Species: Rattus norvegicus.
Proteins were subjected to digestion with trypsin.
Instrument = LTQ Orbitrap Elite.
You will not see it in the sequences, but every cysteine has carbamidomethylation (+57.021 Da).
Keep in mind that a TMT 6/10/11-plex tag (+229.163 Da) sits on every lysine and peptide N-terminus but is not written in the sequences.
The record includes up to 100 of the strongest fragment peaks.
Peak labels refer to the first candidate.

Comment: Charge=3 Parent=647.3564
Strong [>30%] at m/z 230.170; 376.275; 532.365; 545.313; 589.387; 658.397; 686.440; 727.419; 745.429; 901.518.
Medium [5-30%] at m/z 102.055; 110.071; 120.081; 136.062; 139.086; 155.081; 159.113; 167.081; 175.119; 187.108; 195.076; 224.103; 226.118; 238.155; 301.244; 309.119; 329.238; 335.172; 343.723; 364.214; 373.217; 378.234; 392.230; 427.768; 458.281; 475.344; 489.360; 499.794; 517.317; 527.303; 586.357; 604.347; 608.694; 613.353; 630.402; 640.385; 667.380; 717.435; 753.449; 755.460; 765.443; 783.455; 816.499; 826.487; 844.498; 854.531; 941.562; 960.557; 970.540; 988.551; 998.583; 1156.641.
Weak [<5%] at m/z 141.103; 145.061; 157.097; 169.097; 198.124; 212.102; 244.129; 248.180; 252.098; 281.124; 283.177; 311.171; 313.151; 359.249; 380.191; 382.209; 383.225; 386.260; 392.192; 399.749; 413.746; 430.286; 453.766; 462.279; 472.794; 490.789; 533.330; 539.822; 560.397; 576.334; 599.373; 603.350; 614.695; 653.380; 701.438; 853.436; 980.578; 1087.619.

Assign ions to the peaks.
376.28 y1 +K
475.34 y2 +V
532.37 y3 +G
589.39 y4 +G
686.44 y5 +P
343.72 y5(2+)
853.44 y6 +S(+79.97)
329.24 b1 +V
458.28 b2 +E
545.31 b3 +S
658.40 b4 +I
745.43 b5 +S
844.50 b6 +V
901.52 b7 +G
988.55 b8 +S
1087.62 b9 +V
359.25 y1-NH3
755.46 y6-H3PO4
378.23 y6-H3PO4(2+)
854.53 y7-H3PO4
427.77 y7-H3PO4(2+)
941.56 y8-H3PO4
998.58 y9-H3PO4
499.79 y9-H3PO4(2+)
527.30 b3-H2O
640.39 b4-H2O
727.42 b5-H2O
826.49 b6-H2O
970.54 b8-H2O
1156.64 b10-H3PO4
301.24 a1
430.29 a2
517.32 a3
630.40 a4
717.44 a5
816.50 a6
960.56 a8
614.70 precursor-H3PO4(3+)
145.06 GS internal
155.08 PG internal
157.10 VG internal
159.11 SV-CO internal
169.10 SV-H2O internal
187.11 SV internal
212.10 PGG internal
226.12 SVG-H2O internal
244.13 SVG internal
311.17 PGGV internal
102.06 immonium E
230.17 tag ion

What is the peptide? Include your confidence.
  VESISVGSVS(+79.97)PGGVK (99%)

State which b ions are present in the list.
b1, b2, b3, b4, b5, b6, b7, b8 and b9.